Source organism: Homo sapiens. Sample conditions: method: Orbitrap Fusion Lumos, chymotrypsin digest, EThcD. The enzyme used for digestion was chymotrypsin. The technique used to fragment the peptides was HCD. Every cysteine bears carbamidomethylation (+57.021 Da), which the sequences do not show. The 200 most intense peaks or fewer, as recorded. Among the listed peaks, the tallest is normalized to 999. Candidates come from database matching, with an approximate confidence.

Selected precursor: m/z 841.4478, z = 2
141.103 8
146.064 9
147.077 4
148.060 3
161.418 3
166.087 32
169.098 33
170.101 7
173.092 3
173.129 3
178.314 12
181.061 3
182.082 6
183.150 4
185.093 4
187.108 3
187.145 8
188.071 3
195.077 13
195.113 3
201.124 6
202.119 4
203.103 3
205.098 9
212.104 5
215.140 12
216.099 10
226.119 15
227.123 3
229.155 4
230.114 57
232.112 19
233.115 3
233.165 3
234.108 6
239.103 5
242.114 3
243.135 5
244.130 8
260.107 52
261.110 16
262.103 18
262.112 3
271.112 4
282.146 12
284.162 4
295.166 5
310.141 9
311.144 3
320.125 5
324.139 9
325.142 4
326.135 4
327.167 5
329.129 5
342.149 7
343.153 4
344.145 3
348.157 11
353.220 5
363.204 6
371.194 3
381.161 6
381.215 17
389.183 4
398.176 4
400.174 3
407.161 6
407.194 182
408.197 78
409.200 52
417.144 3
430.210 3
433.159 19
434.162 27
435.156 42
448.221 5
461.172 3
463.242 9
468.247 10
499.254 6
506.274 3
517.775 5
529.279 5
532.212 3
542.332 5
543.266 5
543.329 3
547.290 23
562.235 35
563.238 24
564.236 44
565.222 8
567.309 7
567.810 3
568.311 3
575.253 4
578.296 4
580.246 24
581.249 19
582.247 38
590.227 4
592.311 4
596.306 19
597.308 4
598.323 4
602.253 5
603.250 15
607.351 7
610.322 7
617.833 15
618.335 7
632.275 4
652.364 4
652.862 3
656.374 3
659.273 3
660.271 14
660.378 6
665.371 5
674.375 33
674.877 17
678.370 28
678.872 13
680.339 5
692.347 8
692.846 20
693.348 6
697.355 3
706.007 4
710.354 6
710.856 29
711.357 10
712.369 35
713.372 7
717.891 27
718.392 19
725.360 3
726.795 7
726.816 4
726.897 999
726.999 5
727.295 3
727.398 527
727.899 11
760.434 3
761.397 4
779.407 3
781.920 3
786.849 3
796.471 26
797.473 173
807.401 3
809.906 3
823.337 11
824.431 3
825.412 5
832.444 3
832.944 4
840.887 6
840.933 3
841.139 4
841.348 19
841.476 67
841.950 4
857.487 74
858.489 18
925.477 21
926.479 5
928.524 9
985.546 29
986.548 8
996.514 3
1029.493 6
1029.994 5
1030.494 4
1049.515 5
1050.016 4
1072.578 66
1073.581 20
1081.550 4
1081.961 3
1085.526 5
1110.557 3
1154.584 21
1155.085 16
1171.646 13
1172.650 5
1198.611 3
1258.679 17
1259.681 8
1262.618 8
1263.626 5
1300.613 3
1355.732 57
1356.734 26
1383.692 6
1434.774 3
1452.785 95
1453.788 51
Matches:
  TQPPSVSGAPGQRVTIS: 90%
Mass error: +0.9 ppm
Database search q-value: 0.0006
Precursor neutral mass: 1680.881 Da
Termini: one end was not made by the enzyme
Residues the ladder does not order: T1-Q2, G11-S17
Peak labels: 726.897 (y15++), 727.398 (y15++ isotope), 407.194 (b4-NH3), 1452.785 (y15), 408.197 (b4-NH3 isotope), 857.487 (y8), 1072.578 (y11), 1355.732 (y14), 230.114 (b2), 1453.788 (y15 isotope), 169.098 (internal AP), 985.546 (y10), 678.370 (y14++), 717.891 (y15-H2O++), 1356.734 (y14 isotope), 1073.581 (y11 isotope), 718.392 (y15-H2O++ isotope), 858.489 (y8 isotope), 1258.679 (y13), 381.215 (internal PPSV), 226.119 (internal QP), 678.872 (y14++ isotope), 1171.646 (y12), 215.140 (internal TI), 282.146 (internal PPS), 727.899 (y15++ 2nd isotope), 468.247 (internal PPSVS), 216.099 (internal SGA), 928.524 (y9), 310.141 (b3-NH3), 244.130 (internal VSG), 187.145 (internal TI-CO), 141.103 (internal AP-CO), 1259.681 (y13 isotope), 986.548 (y10 isotope), 610.322 (b6), 170.101 (internal AP isotope), 201.124 (y2-H2O), 499.254 (internal PSVSGA), 825.412 (b9), 1172.650 (y12 isotope), 327.167 (b3), 212.104 (b2-H2O), 202.119 (a2), 592.311 (b6-H2O), 832.944 (prec-H2O++ isotope), 284.162 (internal PSV), 185.093 (internal PS), 832.444 (prec-H2O++), 311.144 (b3-NH3 isotope), 781.920 (y16-H2O++), 760.434 (y7), 1434.774 (y15-H2O), 807.401 (b9-H2O), 187.108 (internal SV), 195.113 (internal PP), 371.194 (internal PSVS), 697.355 (b7), 227.123 (internal QP isotope)